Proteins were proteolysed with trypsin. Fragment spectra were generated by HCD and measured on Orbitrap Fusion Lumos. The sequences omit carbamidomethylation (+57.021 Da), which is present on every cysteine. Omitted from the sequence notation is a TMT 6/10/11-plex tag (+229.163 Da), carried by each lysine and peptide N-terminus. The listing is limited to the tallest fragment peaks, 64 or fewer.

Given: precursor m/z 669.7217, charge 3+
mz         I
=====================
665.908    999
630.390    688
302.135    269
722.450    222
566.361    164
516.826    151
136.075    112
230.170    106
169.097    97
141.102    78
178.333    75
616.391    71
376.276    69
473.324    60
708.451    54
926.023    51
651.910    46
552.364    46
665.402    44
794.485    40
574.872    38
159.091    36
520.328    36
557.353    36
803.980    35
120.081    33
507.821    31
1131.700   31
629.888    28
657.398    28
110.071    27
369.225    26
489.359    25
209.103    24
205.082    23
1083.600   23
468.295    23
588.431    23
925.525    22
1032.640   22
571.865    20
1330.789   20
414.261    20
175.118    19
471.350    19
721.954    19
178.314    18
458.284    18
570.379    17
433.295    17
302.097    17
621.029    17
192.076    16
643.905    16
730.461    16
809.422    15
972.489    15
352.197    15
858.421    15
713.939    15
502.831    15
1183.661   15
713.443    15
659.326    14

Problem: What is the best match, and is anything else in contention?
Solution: KGSITSVQAIYVPAD [0.99]

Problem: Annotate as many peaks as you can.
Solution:
665.908  b(9)++
630.390  b(8)++
302.135  y(3)
722.450  b(10)++
566.361  b(7)++
516.826  b(6)++
136.075  imm. Y
230.170  cleaved tag
169.097  internal-PA
141.102  internal-PA-CO
557.353  b(7)-H2O++
803.980  b(11)++
507.821  b(6)-H2O++
657.398  b(9)-NH3++
205.082  y(2)
1032.640  b(6)
713.939  b(10)-NH3++
713.443  b(10)-H2O++